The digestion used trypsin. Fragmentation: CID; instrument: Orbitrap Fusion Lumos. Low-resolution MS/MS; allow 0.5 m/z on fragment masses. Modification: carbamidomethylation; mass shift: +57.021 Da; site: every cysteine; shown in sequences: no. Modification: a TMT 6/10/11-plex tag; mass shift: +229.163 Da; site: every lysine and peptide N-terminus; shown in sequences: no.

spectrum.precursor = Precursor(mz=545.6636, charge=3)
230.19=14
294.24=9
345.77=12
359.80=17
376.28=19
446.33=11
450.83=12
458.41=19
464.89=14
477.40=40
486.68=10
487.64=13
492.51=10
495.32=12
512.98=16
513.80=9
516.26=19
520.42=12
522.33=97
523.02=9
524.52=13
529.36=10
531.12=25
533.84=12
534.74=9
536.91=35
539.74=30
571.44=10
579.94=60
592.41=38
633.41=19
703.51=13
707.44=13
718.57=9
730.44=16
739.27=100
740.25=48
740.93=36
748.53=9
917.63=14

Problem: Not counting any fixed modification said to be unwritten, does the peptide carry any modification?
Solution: No, none to report.

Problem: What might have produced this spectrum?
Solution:
* KMPLDDTK - 99%

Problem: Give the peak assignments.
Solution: b1++ = 294.24; b2++ = 359.80; y1 = 376.28; b4++ = 464.89; y2 = 477.40; b5++ = 522.33; prec-H2O+++ = 539.74; b6++ = 579.94; y3 = 592.41; y4 = 707.44; b2 = 718.57; y6 = 917.63

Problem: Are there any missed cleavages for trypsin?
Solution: Missed sites: 1, after K1.

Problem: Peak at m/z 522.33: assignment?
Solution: m/z 522.33 is labelled b5++, which refers to the first 5 residues (KMPLD), charge 2+.

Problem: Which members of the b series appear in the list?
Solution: b1, b2, b4, b5 and b6.

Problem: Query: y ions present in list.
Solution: y1, y2, y3, y4 and y6.